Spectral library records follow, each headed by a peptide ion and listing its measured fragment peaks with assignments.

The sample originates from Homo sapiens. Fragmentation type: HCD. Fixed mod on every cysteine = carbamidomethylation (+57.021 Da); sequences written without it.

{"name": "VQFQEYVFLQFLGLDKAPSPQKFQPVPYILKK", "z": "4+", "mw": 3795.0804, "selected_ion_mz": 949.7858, "mz": [117.104, 120.082, 129.104, 211.109, 228.136, 276.137, 375.207, 405.180, 421.173, 761.497, 793.483, 885.523, 921.031, 957.613, 958.630, 968.231, 985.092, 985.606, 1001.254, 1042.592, 1055.943, 1068.652, 1098.627, 1099.646, 1127.663, 1135.641, 1141.315, 1184.199, 1184.723, 1184.966, 1185.685, 1190.342, 1190.667, 1191.624, 1257.736, 1258.218, 1321.764, 1378.808, 1451.846, 1452.353], "h": [0.26, 0.35, 0.16, 0.28, 1.00, 0.34, 0.21, 0.11, 0.09, 0.28, 0.10, 0.17, 0.28, 0.47, 0.22, 0.26, 0.20, 0.11, 0.19, 0.20, 0.41, 0.10, 0.24, 0.22, 0.43, 0.23, 0.19, 0.29, 0.34, 0.10, 0.19, 0.33, 0.93, 0.32, 0.37, 0.33, 0.27, 0.27, 0.09, 0.33], "assignment": ["", "Imm-F", "y1-18", "b2-17", "b2", "int. QF", "b3", "int. FQE", "int. QEY", "y6", "y13^2+", "y15^2+", "y16^2+", "y8", "", "y25^3+", "y17^2+", "", "y26^3+", "y18^2+", "", "y9-17", "y28^3+", "", "y20^2+", "", "y29^3+", "y21^2+", "", "", "", "y30^3+", "y30^3+ 13C", "", "y22^2+", "", "y23^2+", "", "y25^2+", ""]}
Probability: 99%

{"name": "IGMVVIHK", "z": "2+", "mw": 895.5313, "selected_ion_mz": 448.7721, "mz": [110.071, 113.071, 129.102, 130.086, 143.118, 147.113, 156.077, 161.074, 171.113, 189.069, 203.121, 231.116, 242.113, 251.150, 257.131, 266.161, 284.171, 288.137, 302.153, 330.183, 331.197, 350.217, 363.720, 373.227, 387.205, 392.230, 397.255, 401.221, 496.324, 500.288, 543.277, 580.329, 595.392, 609.353, 637.348, 655.360, 671.382, 726.431, 765.442, 783.453], "h": [0.16, 0.04, 0.05, 0.04, 0.07, 0.08, 0.07, 0.04, 0.20, 0.07, 0.11, 0.07, 0.04, 0.11, 0.07, 0.25, 0.49, 0.14, 0.11, 0.04, 0.10, 0.08, 0.07, 0.06, 0.15, 0.09, 0.24, 0.05, 0.34, 0.07, 0.07, 0.04, 0.39, 0.06, 0.15, 0.04, 0.03, 0.24, 0.06, 1.00], "assignment": ["Imm-H", "", "y1-18", "y1-17", "a2", "y1", "", "int. GM-28", "b2", "int. GM", "int. MV-28", "int. MV", "", "int. IH", "", "y2-18", "y2", "int. GMV", "b3", "int. MVV", "", "int. VIH", "y6^2+", "a4", "int. GMVV", "y7^2+", "y3", "b4", "y4", "b5", "", "", "y5", "", "", "", "", "y6", "", "y7"]}
Probability: 99%

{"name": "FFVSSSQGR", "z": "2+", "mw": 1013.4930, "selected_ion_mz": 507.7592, "mz": [120.082, 129.103, 133.061, 136.076, 158.093, 159.093, 175.121, 187.109, 199.181, 207.025, 219.151, 257.065, 267.151, 295.147, 360.200, 394.216, 447.235, 448.949, 485.312, 534.268, 585.281, 603.292, 604.284, 621.300, 641.304, 702.357, 703.345, 720.369, 783.384, 788.424, 867.439], "h": [0.62, 0.03, 0.02, 0.02, 0.01, 0.01, 0.04, 0.03, 0.02, 0.02, 0.04, 0.06, 0.76, 0.42, 0.02, 0.02, 0.07, 0.02, 0.02, 0.21, 0.02, 0.03, 0.03, 0.85, 0.05, 0.05, 0.03, 1.00, 0.04, 0.03, 0.09], "assignment": ["Imm-F", "", "", "", "y1-17", "", "y1", "int. VS", "", "", "", "", "a2", "b2", "y3", "b3", "y4", "", "", "y5", "", "y6-18", "", "y6", "", "y7-18", "y7-17", "y7", "", "", "y8"]}
Probability: 90%

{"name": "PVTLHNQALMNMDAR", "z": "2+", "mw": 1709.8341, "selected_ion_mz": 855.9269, "mz": [110.072, 158.093, 162.103, 169.134, 175.120, 197.130, 229.130, 246.157, 251.150, 252.110, 254.151, 280.167, 298.177, 352.198, 365.256, 380.169, 383.268, 393.253, 411.261, 520.327, 530.311, 548.322, 579.326, 606.267, 650.802, 662.365, 737.313, 757.866, 847.417, 850.394, 921.432, 923.420, 1032.466, 1049.488, 1146.516, 1147.502, 1163.536, 1300.597, 1413.682, 1465.693], "h": [0.17, 0.05, 0.07, 0.23, 0.16, 0.20, 0.05, 1.00, 0.10, 0.11, 0.07, 0.18, 0.36, 0.09, 0.05, 0.05, 0.06, 0.09, 0.07, 0.17, 0.05, 0.16, 0.24, 0.14, 0.19, 0.07, 0.20, 0.06, 0.07, 0.27, 0.33, 0.05, 0.11, 0.25, 0.10, 0.05, 0.61, 0.35, 0.06, 0.05], "assignment": ["Imm-H", "y1-17", "", "a2", "y1", "b2", "y2-17", "y2", "int. LH", "int. HN", "", "b3-18", "b3", "int. TLH", "", "int. HNQ", "a4", "b4-18", "b4", "a5", "b5-18", "b5", "", "y5", "y11^2+", "b6", "y6", "y13^2+", "precursor-17^2+", "y7", "y8", "", "y9-17", "y9", "y10-17", "", "y10", "y11", "y12", "b13"]}
Probability: 99%